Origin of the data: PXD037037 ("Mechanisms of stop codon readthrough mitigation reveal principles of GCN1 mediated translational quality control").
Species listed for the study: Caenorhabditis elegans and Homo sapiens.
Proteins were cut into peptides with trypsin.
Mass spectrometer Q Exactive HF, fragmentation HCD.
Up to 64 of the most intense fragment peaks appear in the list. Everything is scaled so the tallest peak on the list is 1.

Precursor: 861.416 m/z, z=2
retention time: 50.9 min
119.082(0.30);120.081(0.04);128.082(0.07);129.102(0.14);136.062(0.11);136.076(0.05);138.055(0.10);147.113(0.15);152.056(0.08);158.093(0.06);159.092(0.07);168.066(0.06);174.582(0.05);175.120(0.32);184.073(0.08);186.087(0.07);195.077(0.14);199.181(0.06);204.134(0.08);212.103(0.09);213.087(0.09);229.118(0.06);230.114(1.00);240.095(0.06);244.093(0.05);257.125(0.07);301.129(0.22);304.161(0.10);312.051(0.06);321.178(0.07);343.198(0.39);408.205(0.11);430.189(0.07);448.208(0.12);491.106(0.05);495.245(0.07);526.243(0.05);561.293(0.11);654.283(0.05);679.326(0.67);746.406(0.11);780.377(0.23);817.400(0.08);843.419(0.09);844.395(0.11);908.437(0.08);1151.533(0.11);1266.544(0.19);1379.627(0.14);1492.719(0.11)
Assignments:
ion	m/z
y1 +K	147.113
y3 +SS	321.178
y4 +S	408.205
y5 +S	495.245
y7 +PS	679.326
y8 +T	780.377
y9 +Q	908.437
y11 +DQ	1151.533
y12 +D	1266.544
y13 +L	1379.627
y14 +L	1492.719
b2 +TQ	230.114
b3 +L	343.198
y1-H2O	129.102
b2-H2O	212.103
b2-NH3	213.087
internal LD	229.118
internal DQ	244.093
internal QQ	257.125
Candidates, best first: {"TQLLDDQQTPSSSSSK": "99%"}
Monoisotopic mass: 1720.8115 Da
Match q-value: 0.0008
Source protein: Histone acetyltransferase (mys-4, Q95ZX6)